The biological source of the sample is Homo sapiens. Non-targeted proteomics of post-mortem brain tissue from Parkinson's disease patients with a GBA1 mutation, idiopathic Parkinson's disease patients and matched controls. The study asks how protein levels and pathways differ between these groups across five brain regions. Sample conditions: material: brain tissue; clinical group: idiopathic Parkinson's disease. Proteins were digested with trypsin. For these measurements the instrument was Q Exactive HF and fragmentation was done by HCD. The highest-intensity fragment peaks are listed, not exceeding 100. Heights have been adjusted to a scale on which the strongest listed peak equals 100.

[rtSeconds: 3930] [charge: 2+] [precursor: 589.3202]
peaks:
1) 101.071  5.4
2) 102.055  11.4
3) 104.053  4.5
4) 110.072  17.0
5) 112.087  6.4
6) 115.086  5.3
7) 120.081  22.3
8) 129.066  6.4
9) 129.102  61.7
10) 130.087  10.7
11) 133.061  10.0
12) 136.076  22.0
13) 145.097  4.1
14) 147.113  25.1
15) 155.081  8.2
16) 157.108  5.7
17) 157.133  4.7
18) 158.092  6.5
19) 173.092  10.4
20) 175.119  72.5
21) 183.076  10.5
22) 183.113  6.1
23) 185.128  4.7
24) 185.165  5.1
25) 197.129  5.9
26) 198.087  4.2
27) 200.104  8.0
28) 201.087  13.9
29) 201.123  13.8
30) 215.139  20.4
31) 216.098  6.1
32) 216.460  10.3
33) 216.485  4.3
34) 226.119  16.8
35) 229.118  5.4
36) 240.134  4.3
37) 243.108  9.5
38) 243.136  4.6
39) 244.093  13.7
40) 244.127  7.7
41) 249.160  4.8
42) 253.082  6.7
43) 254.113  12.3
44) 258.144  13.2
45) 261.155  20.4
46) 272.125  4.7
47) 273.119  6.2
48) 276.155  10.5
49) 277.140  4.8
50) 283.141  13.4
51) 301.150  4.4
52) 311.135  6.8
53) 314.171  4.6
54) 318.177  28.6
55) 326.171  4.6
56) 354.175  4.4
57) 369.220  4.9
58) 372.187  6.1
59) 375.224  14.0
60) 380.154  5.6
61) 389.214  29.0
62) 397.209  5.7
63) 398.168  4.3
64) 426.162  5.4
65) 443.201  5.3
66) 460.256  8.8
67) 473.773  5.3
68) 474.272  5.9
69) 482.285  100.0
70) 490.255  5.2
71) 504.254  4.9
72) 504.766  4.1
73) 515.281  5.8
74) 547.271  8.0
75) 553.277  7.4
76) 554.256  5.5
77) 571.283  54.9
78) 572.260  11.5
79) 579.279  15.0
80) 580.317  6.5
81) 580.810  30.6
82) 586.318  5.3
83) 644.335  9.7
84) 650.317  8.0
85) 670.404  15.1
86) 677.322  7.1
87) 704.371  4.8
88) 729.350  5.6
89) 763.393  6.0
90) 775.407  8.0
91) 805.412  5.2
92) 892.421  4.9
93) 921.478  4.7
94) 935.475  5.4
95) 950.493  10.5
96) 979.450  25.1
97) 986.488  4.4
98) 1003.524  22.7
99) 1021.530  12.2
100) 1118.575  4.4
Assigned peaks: 175.12 = y(1); 474.27 = y(4); 950.49 = y(8); 1021.53 = y(9); 504.25 = b(4); 704.37 = b(6); 775.41 = b(7); 1003.52 = b(9); 157.11 = y(1)-H2O; 158.09 = y(1)-NH3; 273.12 = y(2)-NH3; 986.49 = b(9)-NH3; 580.32 = p-H2O(2+); 580.81 = p-NH3(2+); 102.06 = immonium E; 112.09 = immonium R-NH3; 120.08 = immonium F
Proposed peptides:
1. RAFETVAIDR 0.65
2. RAFETVALDR 0.30
Neutral mass: 1176.626 Da